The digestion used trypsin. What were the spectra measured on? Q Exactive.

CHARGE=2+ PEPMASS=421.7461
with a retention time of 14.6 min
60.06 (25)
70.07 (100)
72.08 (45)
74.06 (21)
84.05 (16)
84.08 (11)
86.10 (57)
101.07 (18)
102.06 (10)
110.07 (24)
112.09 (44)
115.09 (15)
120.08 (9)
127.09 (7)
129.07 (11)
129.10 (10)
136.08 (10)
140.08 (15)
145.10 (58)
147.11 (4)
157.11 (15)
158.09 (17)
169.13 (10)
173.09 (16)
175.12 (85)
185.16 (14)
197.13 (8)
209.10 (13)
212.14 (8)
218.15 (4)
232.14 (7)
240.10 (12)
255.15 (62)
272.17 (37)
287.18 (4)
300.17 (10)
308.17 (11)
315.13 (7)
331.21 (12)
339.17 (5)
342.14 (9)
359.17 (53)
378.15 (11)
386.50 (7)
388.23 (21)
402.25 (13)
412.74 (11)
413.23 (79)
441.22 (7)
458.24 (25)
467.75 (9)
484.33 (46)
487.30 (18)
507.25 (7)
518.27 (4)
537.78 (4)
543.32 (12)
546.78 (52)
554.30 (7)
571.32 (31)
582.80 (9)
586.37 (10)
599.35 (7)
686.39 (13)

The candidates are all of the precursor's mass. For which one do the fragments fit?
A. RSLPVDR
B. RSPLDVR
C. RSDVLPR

RSDVLPR, listed as C.

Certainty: 99%
Assigned peaks: 70.07 = immonium P; 72.08 = immonium V; 86.10 = immonium L/I; 112.09 = immonium R-NH3; 157.11 = y1-H2O; 158.09 = y1-NH3; 175.12 = y1; 255.15 = y2-NH3; 272.17 = y2; 342.14 = b3-NH3; 359.17 = b3; 412.74 = prec-H2O²⁺; 413.23 = prec-NH3²⁺; 458.24 = b4; 484.33 = y4; 543.32 = a5; 554.30 = b5-NH3; 571.32 = b5; 599.35 = y5; 686.39 = y6